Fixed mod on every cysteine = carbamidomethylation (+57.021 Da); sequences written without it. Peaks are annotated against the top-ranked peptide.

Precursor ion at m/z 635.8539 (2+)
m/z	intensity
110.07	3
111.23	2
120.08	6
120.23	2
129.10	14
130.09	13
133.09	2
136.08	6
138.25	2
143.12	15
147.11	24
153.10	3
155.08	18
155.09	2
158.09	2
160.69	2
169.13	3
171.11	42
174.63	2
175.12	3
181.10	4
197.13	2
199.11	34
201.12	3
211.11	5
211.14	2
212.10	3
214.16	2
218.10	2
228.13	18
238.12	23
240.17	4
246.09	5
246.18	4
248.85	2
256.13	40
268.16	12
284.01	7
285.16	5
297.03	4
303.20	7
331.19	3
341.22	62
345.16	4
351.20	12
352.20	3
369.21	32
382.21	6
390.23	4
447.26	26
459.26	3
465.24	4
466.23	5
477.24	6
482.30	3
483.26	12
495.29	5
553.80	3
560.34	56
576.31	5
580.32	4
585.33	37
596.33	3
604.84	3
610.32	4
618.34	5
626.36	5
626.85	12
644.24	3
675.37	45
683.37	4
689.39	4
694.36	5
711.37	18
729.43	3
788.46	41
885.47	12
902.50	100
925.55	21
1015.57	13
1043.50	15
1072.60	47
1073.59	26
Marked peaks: {"147.11": "y_1 +K", "246.18": "y_2 +V", "303.20": "y_3 +G", "390.23": "y_4 +S", "447.26": "y_5 +G", "560.34": "y_6 +L", "675.37": "y_7 +D", "788.46": "y_8 +L", "902.50": "y_9 +N", "1015.57": "y_10 +I", "1072.60": "y_11 +G", "585.33": "y_12^2+ +P", "199.11": "b_2 +TP", "256.13": "b_3 +G", "369.21": "b_4 +I", "483.26": "b_5 +N", "596.33": "b_6 +L", "711.37": "b_7 +D", "129.10": "y_1-18", "130.09": "y_1-17", "885.47": "y_9-17", "181.10": "b_2-18", "238.12": "b_3-18", "351.20": "b_4-18", "465.24": "b_5-18", "466.23": "b_5-17", "171.11": "a_2", "228.13": "a_3", "341.22": "a_4", "683.37": "a_7", "626.85": "precursor-18^2+", "155.08": "int(PG)", "268.16": "int(PGI)", "285.16": "int(GIN)", "382.21": "int(PGIN)", "495.29": "int(PGINL)", "610.32": "int(PGINLD)"}
Interpretation: TPGINLDLGSGVK
Confidence: 99%
Runners-up: n/a
PTMs: none
Elemental formula: C55H95N15O19
Calculated monoisotopic mass: 1269.6929 Da
Precursor error: +0.3 ppm
Explained intensity: 79%
Bonds covered: 12 of 12
Protein: X antigen family member 1 (XAGE1A, Q9HD64)
Position in protein: 47-59
Measured neutral mass: 1269.693 Da
Residues the ladder does not order: none

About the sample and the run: The origin of the sample is Homo sapiens. Tandem mass spectra were obtained by HCD.